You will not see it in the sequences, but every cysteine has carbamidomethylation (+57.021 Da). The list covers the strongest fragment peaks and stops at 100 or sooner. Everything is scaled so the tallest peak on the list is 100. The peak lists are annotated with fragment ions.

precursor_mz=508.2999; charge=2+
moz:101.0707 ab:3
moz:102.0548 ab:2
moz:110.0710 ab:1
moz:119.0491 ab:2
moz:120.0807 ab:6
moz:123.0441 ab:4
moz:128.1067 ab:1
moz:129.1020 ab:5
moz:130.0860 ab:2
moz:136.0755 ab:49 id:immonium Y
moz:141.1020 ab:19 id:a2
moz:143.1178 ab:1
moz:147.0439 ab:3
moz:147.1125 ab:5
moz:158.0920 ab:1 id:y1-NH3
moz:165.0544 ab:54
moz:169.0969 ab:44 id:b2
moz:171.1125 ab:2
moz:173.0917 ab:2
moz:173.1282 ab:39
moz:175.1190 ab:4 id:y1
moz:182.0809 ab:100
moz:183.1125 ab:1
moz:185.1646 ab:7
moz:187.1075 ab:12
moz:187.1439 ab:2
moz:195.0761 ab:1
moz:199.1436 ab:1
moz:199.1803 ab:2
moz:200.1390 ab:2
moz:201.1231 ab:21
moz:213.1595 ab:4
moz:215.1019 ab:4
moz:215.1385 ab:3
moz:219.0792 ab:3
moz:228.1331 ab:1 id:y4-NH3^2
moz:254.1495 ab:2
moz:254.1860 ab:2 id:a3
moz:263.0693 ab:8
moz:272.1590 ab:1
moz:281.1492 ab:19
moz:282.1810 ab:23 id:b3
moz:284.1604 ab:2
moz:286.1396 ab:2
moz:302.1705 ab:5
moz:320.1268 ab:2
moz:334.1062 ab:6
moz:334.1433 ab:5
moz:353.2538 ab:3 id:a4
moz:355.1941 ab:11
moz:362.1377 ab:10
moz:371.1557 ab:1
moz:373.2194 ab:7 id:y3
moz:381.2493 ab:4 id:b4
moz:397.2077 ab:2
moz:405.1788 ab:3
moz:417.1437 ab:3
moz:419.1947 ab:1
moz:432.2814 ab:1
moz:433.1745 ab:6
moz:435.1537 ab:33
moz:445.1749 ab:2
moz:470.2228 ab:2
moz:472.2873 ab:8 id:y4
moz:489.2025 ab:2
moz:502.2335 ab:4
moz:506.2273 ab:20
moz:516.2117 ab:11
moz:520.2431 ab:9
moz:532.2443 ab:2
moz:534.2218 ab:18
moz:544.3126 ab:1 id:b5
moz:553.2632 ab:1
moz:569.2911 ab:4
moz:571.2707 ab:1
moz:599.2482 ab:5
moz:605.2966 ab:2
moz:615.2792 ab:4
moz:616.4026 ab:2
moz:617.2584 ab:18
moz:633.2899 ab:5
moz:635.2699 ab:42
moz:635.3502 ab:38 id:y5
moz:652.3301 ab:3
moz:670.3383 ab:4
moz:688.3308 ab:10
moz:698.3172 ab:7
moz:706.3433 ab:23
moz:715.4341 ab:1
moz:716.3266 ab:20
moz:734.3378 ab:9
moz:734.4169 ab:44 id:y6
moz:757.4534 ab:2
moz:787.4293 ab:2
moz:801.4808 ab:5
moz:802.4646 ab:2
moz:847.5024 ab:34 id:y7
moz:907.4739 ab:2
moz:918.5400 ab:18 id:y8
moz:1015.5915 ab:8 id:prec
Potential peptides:
1) PAIVYVPTR	0.99
PTMs: none | Mass error: -1.0 ppm | Cleavages seen: 7 of 8 | Observed mass: 1014.585 Da | Order not fixed by the main ion series: P7-T8

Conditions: The sample is from Nicotiana benthamiana. Conditions of this sample: material: leaf nuclear fractions and isolated Cajal bodies; extract: fluorescence-activated sorted nuclei and particles, crosslink reversed; method: label-free, Orbitrap Exploris 480, top20 HCD; pooled peak list. Proteins were subjected to digestion with trypsin. Fragment m/z values are singly charged equivalents where a charge could be assigned, and as recorded otherwise.